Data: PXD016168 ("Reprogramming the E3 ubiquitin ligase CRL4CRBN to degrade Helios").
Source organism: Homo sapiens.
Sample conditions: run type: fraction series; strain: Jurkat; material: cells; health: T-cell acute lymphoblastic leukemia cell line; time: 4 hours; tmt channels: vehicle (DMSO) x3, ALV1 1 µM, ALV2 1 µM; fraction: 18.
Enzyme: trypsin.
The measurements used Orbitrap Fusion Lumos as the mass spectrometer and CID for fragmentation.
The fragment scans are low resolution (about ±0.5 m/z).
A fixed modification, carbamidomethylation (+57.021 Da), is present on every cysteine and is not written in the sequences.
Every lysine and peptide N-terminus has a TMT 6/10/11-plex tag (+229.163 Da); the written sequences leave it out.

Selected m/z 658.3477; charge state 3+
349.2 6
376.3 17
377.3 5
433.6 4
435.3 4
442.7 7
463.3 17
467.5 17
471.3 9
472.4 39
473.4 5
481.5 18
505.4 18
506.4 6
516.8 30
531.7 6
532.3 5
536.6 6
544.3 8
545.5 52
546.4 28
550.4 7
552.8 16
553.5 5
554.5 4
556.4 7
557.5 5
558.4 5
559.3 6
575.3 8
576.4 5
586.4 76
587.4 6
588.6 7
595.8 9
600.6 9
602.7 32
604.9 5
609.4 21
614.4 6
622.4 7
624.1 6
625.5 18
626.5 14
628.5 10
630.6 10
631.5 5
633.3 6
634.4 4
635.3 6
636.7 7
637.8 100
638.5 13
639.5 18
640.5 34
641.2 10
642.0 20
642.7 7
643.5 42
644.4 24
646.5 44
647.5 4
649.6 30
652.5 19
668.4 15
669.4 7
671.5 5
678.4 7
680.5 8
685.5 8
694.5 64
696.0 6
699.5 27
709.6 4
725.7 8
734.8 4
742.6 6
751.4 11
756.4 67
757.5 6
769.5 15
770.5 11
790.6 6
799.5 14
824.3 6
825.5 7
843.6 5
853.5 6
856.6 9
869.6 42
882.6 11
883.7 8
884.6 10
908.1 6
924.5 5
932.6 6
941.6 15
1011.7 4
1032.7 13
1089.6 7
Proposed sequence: PQTSPEYGQGINPISR
Estimated probability: 99%
Modifications: only the fixed ones; Theoretical neutral mass: 1972.0217 Da; Precursor mass error: -0.2 ppm; Bond coverage: 10 of 15; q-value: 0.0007; Protein: Double-stranded RNA-binding protein Staufen homolog 1 (STAU1, O95793); Position in protein: 275-290; Protein's organism: Homo sapiens; Precursor neutral mass: 1972.021 Da
Assigned peaks: 637.8 is b10++ | 586.4 is y5 | 756.4 is y7 | 694.5 is b11++ | 545.5 is b8++ | 869.6 is b6 | 643.5 is b4 | 472.4 is y4 | 699.5 is y6 | 609.4 is b9++ | 652.5 is precursor-H2O+++ | 625.5 is b4-H2O | 552.8 is y10++ | 941.6 is y9 | 1032.7 is b7 | 884.6 is y8 | 856.6 is b14++ | 471.3 is y9++ | 556.4 is b3 | 1089.6 is b8 | 757.5 is y7 iso1 | 587.4 is y5 iso1 | 473.4 is y4 iso1 | 709.6 is y13++